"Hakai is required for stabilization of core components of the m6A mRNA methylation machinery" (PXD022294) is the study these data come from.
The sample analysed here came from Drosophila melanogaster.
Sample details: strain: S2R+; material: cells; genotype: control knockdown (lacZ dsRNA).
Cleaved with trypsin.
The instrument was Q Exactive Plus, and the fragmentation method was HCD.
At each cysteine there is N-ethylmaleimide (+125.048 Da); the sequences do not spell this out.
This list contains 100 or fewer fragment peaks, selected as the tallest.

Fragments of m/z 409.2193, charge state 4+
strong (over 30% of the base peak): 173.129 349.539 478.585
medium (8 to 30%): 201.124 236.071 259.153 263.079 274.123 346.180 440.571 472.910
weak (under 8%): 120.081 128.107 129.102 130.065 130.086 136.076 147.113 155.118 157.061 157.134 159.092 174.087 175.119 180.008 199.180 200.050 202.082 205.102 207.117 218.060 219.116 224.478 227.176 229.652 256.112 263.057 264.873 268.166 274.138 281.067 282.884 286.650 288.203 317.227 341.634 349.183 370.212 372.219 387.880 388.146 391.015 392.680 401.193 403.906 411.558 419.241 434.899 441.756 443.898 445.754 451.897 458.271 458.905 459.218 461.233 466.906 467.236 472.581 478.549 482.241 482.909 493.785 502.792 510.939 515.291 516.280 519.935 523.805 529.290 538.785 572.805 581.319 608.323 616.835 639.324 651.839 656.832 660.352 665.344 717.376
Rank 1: SINSADFRPARPFR (confident)
Monoisotopic mass: 1632.8485 Da
Precursor mass error: -0.2 ppm
Intensity explained: 54%
Bond coverage: 9 of 13
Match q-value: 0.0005
Neutral mass: 1632.848 Da
Peak assignments:
478.585  y12+++
173.129  a2+
349.539  y8+++
440.571  y11+++
201.124  b2+
175.119  y1+
523.805  y8++
572.805  y9-NH3++
372.219  y6++
120.081  imm(F)
515.291  y8-NH3++
660.352  y11++
516.280  y13+++
651.839  y11-NH3++
174.087  int(NS-CO)
419.241  y3+
616.835  y10++
202.082  int(NS)
387.880  y9+++
441.756  y7-NH3++
717.376  y12++
581.319  y9++
388.146  int(NSAD)
411.558  y10+++